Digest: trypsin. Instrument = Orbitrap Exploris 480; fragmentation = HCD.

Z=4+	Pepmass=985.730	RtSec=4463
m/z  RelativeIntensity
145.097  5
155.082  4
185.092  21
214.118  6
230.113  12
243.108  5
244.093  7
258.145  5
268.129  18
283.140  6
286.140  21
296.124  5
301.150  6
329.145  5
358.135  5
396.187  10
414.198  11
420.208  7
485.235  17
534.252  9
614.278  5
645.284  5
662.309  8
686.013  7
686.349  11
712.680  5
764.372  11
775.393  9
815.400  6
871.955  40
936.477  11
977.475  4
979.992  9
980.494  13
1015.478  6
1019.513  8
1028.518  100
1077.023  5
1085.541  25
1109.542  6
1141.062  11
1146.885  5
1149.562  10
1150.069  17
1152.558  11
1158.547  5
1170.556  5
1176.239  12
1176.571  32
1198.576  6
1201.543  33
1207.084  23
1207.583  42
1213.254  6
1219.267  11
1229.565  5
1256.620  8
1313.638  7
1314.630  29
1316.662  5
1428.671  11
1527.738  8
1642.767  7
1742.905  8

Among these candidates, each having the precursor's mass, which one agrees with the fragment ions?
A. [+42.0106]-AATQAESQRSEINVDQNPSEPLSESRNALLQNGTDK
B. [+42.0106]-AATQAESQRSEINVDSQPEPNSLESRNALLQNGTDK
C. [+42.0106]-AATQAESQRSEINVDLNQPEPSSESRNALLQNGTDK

It's A: [+42.0106]-AATQAESQRSEINVDQNPSEPLSESRNALLQNGTDK.

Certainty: 0.99
Ion assignments: 185.092 is b2, 214.118 is internal NV, 230.113 is internal TQ, 243.108 is internal QN, 244.093 is internal DQ, 258.145 is a3, 268.129 is b3-H2O, 283.140 is internal ATQ-H2O, 286.140 is b3, 301.150 is internal ATQ, 329.145 is internal QAE, 358.135 is internal DQN, 396.187 is b4-H2O, 414.198 is b4, 420.208 is y4, 485.235 is b5, 534.252 is y5, 614.278 is b6, 645.284 is y6-NH3, 662.309 is y6, 686.013 is y19³⁺, 686.349 is y19³⁺ iso1, 764.372 is b14²⁺, 775.393 is y7, 871.955 is y16²⁺, 936.477 is y17²⁺, 979.992 is y18²⁺, 980.494 is y18²⁺ iso1, 1019.513 is y19-H2O²⁺, 1028.518 is y19²⁺, 1077.023 is y20-NH3²⁺, 1085.541 is y20²⁺, 1109.542 is y30³⁺, 1141.062 is y21-NH3²⁺, 1149.562 is y21²⁺, 1150.069 is y21²⁺ iso1, 1152.558 is y31³⁺, 1176.239 is y32³⁺, 1176.571 is y32³⁺ iso1, 1198.576 is y22-NH3²⁺, 1201.543 is b11, 1207.084 is y22²⁺, 1207.583 is y22²⁺ iso1, 1256.620 is y23²⁺, 1313.638 is y24²⁺, 1314.630 is b12, 1428.671 is b13, 1527.738 is b14, 1642.767 is b15, 1742.905 is y16